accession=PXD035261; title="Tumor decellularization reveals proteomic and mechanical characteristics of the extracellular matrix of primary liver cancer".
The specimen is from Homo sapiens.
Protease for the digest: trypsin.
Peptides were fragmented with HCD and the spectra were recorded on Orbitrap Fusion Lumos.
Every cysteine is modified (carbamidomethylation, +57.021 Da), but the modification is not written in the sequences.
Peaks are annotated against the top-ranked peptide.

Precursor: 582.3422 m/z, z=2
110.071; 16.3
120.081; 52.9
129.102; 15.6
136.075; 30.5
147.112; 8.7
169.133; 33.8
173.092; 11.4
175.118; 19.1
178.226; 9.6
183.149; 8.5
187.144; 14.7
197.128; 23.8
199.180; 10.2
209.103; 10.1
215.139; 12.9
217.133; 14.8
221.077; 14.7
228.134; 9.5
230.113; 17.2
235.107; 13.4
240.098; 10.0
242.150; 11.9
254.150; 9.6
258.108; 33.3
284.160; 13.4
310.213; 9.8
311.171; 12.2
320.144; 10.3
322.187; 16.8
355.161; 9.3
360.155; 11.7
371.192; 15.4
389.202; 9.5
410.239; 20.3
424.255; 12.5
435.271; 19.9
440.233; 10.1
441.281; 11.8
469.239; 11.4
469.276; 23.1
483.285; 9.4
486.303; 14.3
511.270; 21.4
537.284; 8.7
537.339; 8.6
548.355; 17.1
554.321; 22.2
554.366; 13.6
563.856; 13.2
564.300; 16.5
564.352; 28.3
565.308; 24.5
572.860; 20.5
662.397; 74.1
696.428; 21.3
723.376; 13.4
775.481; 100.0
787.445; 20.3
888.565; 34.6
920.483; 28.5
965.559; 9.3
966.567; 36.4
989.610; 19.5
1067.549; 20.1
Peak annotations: 775.481 -> y6; 662.397 -> y5; 120.081 -> Imm-F; 888.565 -> y7; 258.108 -> b3-H2O; 435.271 -> y3; 989.610 -> y8; 175.118 -> y1; 548.355 -> y4; 322.187 -> y2; 371.192 -> b4-H2O; 486.303 -> y8-H2O++; 389.202 -> b4
Rank 1: SSTLLNILFR
Confidence: confident, 99%
Close rivals: none
Elemental formula: C53H90N14O15
Calculated mass: 1162.6710 Da
Precursor mass error: -1.0 ppm
Bonds covered: 8 of 9
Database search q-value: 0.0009
Protein: Galactosylceramide sulfotransferase (GAL3ST1, Q99999)
Organism: Homo sapiens
Order not shown by the fragments: none